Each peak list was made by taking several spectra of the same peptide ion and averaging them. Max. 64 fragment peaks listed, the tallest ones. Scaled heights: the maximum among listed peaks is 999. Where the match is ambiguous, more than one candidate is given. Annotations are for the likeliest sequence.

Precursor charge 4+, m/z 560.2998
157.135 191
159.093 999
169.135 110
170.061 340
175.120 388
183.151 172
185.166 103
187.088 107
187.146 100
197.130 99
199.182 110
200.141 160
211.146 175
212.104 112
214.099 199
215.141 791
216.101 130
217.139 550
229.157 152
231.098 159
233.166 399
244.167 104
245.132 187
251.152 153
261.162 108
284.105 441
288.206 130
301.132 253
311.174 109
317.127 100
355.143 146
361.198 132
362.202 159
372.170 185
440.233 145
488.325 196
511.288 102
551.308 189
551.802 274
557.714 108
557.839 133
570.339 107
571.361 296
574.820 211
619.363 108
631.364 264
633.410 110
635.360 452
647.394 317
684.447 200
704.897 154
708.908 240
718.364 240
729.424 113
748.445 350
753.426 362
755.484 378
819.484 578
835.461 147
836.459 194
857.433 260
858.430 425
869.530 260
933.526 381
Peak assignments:
175.120 → y1
647.394 → y5
574.820 → y9++
631.364 → y10++
704.897 → y11++
753.426 → y12++
200.141 → b2
511.288 → b5-CH4SO
Top hit: AKIDM[Oxidation]ASPFIVMRDPVLYR
How sure: highly likely
Mods: oxidation on M5 | Matched intensity: 13% | Bonds covered: 7 of 18 | From protein: Glutamine--tRNA ligase (glnS, P00962) | Location: 175-193 | Order taken from the database: A1-K2, I3-S7, V11-D14, P15-Y18

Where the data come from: The sample comes from Escherichia coli. Fragment ions were generated by HCD.